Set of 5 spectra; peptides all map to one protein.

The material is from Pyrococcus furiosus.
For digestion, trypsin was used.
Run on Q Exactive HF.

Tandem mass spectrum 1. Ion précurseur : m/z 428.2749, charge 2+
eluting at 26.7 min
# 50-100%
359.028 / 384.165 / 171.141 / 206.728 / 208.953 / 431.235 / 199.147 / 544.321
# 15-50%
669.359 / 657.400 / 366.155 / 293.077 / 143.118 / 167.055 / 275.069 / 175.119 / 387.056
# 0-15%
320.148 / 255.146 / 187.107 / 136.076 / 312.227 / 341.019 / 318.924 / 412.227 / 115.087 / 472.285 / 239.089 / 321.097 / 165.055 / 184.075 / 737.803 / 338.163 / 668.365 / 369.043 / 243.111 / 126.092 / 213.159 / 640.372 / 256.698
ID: VVILGAAGR (prob. 99%)
Ions assigned:
  175.119 y1+
  199.147 b2+
  312.227 b3+
  431.235 y5+
  544.321 y6+
  640.372 y7-NH3+
  657.400 y7+

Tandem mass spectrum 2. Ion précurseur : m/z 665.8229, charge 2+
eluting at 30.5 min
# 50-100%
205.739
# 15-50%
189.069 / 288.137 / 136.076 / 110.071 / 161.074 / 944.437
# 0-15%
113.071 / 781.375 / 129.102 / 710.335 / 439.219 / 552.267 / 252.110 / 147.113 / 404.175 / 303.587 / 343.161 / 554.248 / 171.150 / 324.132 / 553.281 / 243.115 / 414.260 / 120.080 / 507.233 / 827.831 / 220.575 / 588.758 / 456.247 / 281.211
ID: GMVVYAGVDYEK (prob. 99%)
Ions assigned:
  129.102 y1-H2O+
  136.076 Imm-Y
  147.113 y1+
  161.074 a2+
  189.069 b2+
  288.137 b3+
  343.161 internal AGVD
  439.219 y3+
  554.248 y4+
  710.335 y6+
  781.375 y7+
  944.437 y8+

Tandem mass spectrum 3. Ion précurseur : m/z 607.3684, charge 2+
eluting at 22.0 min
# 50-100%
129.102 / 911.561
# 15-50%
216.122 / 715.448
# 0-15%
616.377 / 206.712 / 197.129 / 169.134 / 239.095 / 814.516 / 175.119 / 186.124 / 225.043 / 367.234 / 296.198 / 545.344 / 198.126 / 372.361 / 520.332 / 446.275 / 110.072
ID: SSKPVVAVTAVR (prob. 99%)
Ions assigned:
  175.119 y1+
  296.198 internal PVV
  367.234 internal PVVA
  446.275 y4+
  520.332 y10++
  545.344 y5+
  616.377 y6+
  715.448 y7+
  814.516 y8+
  911.561 y9+

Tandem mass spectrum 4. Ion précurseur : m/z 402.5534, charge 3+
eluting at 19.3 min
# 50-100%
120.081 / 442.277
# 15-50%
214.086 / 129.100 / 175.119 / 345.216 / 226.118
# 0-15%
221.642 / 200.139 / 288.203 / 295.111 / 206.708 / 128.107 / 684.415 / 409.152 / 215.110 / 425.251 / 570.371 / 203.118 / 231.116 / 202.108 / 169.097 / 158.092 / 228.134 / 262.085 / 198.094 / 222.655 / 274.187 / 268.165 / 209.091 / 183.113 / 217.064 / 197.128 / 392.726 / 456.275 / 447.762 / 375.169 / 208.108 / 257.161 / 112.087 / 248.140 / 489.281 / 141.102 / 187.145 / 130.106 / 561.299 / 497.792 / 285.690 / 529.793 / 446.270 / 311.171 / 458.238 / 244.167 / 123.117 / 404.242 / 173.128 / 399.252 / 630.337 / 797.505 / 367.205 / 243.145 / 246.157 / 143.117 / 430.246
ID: FM(ox)NLNKPAVR (prob. 99%)
Ions assigned:
  112.087 Imm-R-NH3
  120.081 Imm-F
  141.102 internal PA-CO
  158.092 y1-NH3+
  169.097 internal PA
  175.119 y1+
  200.139 internal NL-CO
  221.642 y4++
  228.134 internal NL
  243.145 internal NK
  257.161 y2-NH3+
  262.085 internal M(ox)N
  268.165 internal PAV
  274.187 y2+
  285.690 y5++
  295.111 b2+
  375.169 internal M(ox)NL
  399.252 y7++
  409.152 b3+
  425.251 y4-NH3+
  442.277 y4+
  447.762 y8-NH3++
  456.275 y8++
  458.238 b4-CH4SO+
  497.792 y9-CH4SO++
  529.793 y9++
  570.371 y5+
  684.415 y6+
  797.505 y7+

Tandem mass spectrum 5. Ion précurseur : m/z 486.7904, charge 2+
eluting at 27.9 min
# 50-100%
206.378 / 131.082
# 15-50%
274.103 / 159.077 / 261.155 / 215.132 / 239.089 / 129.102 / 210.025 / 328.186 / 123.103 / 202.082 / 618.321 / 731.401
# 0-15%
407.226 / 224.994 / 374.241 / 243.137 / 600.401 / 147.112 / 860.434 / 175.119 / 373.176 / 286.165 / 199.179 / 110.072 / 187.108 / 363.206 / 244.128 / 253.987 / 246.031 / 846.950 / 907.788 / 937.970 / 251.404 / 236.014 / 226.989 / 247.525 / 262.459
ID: SADVIIINK (prob. 99%)
Ions assigned:
  129.102 y1-H2O+
  131.082 a2+
  147.112 y1+
  159.077 b2+
  244.128 y2-NH3+
  261.155 y2+
  274.103 b3+
  328.186 internal DVI
  373.176 b4+
  374.241 y3+
  600.401 y5+

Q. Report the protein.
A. CobW/HypB/UreG nucleotide-binding domain-containing protein (PF0547, Q8U3C3).

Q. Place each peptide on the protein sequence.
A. VVILGAAGR (9-17), SSKPVVAVTAVR (121-132), GMVVYAGVDYEK (201-212), SADVIIINK (265-273), FMNLNKPAVR (410-419).

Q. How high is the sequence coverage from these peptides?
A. 52/448 residues (12%).